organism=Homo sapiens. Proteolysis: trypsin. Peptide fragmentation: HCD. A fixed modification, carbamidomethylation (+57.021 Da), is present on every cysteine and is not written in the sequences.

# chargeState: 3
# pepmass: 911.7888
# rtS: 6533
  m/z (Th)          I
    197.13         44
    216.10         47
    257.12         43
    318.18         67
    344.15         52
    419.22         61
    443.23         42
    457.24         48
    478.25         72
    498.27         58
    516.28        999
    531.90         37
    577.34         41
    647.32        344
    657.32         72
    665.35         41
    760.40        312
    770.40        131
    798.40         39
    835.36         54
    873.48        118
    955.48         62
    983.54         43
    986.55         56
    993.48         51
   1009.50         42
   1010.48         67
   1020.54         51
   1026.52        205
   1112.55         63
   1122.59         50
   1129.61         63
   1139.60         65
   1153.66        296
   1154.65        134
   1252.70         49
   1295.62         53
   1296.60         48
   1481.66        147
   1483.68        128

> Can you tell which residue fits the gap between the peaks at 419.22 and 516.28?
The gap equals 97.06 and corresponds to proline (P), which has a residue mass of 97.05.

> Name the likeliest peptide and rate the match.
TNQLEAINAALLGEDCFILMPTGGGK (confidence 99%)

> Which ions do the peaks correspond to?
b(2) at 216.10; int. NAA at 257.12; y(4) at 318.18; b(3) at 344.15; y(5) at 419.22; b(4) at 457.24; y(6)-H2O at 498.27; y(6) at 516.28; y(7) at 647.32; b(6) at 657.32; y(8) at 760.40; b(7) at 770.40; y(9) at 873.48; b(9) at 955.48; b(10)-NH3 at 1009.50; y(10) at 1020.54; b(10) at 1026.52; b(11)-NH3 at 1122.59; b(11) at 1139.60; b(12) at 1252.70; y(12) at 1295.62; y(14) at 1481.66

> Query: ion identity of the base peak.
The signal at m/z 516.28 corresponds to y(6), namely the last 6 residues (PTGGGK), charge 1+.

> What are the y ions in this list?
y4, y5, y6, y7, y8, y9, y10, y12 and y14.

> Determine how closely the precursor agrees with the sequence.
Calculated m/z: 911.7911; error: -2.5 ppm.

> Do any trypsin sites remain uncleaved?
Missed sites: 0.